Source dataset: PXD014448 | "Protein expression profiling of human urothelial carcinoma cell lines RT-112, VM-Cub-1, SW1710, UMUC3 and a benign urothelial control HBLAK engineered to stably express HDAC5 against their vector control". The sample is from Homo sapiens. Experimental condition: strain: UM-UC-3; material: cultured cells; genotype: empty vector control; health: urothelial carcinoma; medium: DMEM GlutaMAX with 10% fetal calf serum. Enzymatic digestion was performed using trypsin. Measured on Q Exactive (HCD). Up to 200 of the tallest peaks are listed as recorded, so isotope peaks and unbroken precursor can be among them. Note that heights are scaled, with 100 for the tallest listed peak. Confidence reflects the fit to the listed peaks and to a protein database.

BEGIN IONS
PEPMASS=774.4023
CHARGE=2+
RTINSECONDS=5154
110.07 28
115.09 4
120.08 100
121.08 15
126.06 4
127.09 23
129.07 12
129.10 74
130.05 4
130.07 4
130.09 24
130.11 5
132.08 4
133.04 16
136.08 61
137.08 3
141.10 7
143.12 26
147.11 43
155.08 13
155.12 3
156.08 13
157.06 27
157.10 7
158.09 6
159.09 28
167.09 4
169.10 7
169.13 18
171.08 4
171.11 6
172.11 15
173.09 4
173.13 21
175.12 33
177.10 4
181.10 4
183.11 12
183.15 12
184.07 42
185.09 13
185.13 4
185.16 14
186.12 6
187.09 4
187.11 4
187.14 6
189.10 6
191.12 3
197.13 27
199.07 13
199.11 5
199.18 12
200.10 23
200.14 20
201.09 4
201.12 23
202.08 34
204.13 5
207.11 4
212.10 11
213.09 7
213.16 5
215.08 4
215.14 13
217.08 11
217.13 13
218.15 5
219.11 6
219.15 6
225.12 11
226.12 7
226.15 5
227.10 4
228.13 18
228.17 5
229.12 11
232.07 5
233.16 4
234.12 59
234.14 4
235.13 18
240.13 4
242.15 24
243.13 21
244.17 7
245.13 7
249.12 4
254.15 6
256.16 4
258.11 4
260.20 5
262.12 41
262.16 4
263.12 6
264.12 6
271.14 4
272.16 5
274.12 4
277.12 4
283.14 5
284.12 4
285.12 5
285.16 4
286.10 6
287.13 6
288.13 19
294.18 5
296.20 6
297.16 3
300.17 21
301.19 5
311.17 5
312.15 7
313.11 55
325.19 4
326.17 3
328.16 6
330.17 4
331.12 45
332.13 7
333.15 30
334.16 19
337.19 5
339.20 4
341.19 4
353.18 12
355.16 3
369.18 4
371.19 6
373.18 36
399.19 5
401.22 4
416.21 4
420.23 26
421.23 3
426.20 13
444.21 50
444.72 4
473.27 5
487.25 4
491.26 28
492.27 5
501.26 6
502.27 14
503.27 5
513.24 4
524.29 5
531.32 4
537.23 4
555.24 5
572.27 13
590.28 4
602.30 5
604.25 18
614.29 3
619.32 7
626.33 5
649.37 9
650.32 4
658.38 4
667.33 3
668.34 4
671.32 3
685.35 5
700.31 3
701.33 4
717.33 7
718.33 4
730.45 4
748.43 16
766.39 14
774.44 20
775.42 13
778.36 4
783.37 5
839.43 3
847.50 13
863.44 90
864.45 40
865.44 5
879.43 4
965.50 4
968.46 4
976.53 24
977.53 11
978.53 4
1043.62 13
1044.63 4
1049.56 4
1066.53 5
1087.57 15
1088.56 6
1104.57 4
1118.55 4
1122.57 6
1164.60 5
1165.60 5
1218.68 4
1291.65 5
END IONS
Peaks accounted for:
120.08,imm(F)
121.08,imm(F)+i
129.10,y1-H2O
130.09,y1-NH3
133.04,imm(C(cam))
147.11,y1
184.07,b2-H2O
202.08,b2
260.20,y2
313.11,b3-H2O
331.12,b3
332.13,b3+i
339.20,int. QLP
353.18,int. ELQ-H2O
371.19,int. ELQ
373.18,int. PFQ
416.21,a4
420.23,y3
421.23,y3+i
426.20,b4-H2O
444.21,b4
491.26,y4
492.27,y4+i
555.24,b5-NH3
572.27,b5
602.30,y5-NH3
604.25,int. PFQAC[+57.0215]
619.32,y5
685.35,b6
766.39,y6
863.44,y7
864.45,y7+i
976.53,y8
977.53,y8+i
978.53,y8+2i
1087.57,y9-NH3
1088.56,y9-NH3+i
1104.57,y9
Putative peptide: [+57.0215]-GSELQLPFQAC[+57.0215]LK - moderate